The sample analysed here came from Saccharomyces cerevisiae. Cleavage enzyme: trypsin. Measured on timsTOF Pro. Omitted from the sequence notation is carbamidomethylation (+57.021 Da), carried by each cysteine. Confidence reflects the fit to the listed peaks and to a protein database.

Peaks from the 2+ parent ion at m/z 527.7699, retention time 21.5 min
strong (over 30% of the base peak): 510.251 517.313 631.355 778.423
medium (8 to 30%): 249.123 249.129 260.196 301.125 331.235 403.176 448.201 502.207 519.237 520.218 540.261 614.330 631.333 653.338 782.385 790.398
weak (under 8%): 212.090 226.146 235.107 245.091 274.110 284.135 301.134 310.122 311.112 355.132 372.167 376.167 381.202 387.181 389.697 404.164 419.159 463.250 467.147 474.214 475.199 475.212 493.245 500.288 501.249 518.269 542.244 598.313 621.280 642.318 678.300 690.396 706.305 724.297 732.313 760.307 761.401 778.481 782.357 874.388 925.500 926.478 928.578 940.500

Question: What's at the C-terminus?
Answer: K, that is, lysine.

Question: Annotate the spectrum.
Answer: 249.123 is a2 | 260.196 is y2 | 331.235 is y3 | 372.167 is NWA internal | 381.202 is y6-NH3++ | 448.201 is FNW internal | 463.250 is y7++ | 500.288 is y4-NH3 | 517.313 is y4 | 519.237 is FNWA internal | 520.218 is b4-H2O | 614.330 is y5-NH3 | 631.355 is y5 | 761.401 is y6-NH3 | 778.423 is y6 | 925.500 is y7

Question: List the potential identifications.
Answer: EFFNWALK [firm]

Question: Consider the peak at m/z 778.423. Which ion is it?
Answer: m/z 778.423 is assigned as y6, that is, the last 6 residues (FNWALK), charge 1+.